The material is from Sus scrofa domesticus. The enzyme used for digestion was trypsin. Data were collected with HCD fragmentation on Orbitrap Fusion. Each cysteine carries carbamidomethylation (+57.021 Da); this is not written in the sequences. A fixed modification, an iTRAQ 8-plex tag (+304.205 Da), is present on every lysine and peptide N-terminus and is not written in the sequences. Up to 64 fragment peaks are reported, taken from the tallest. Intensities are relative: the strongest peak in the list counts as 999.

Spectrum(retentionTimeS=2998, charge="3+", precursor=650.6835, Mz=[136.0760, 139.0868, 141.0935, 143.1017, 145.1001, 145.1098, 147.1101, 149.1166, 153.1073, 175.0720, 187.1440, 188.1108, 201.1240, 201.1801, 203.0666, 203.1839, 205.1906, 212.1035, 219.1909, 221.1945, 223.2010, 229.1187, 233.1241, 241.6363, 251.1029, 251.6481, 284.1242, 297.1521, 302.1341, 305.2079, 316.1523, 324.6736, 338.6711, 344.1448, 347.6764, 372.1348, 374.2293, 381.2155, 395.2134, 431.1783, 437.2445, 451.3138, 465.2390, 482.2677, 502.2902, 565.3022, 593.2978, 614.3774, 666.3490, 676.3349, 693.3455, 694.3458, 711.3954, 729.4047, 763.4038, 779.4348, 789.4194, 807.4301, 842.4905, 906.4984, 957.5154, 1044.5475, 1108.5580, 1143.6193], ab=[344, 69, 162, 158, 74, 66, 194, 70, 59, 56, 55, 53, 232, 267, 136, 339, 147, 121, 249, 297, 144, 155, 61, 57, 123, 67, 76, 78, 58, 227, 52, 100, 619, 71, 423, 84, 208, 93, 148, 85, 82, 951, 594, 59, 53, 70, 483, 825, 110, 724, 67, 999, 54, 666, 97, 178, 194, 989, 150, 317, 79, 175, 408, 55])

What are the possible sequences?
CQTLVSDIDYK
Assignment confidence: 99%
Competing matches: -

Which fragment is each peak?
136.0760 → Imm-Y
175.0720 → internal SD-CO
201.1240 → internal DI-CO
203.0666 → internal SD
229.1187 → internal DI
284.1242 → internal VSD-H2O
302.1341 → internal VSD
344.1448 → internal DID
431.1783 → internal SDID
437.2445 → a1
451.3138 → y1
465.2390 → b1
565.3022 → a2
593.2978 → b2
614.3774 → y2
666.3490 → a3
676.3349 → b3-H2O
694.3458 → b3
711.3954 → y3-H2O
729.4047 → y3
779.4348 → a4
789.4194 → b4-H2O
807.4301 → b4
842.4905 → y4
906.4984 → b5
957.5154 → y5
1044.5475 → y6
1108.5580 → b7
1143.6193 → y7

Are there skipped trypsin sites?
The peptide contains none.

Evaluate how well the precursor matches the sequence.
With a calculated m/z of 650.6869, the error comes to -5.3 ppm.

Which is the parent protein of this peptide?
SH3 domain-containing protein (A0A8D1MNM1), residues 2610 to 2620; it is shared, with other genes numbering 40.

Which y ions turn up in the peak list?
y1, y2, y3, y4, y5, y6 and y7.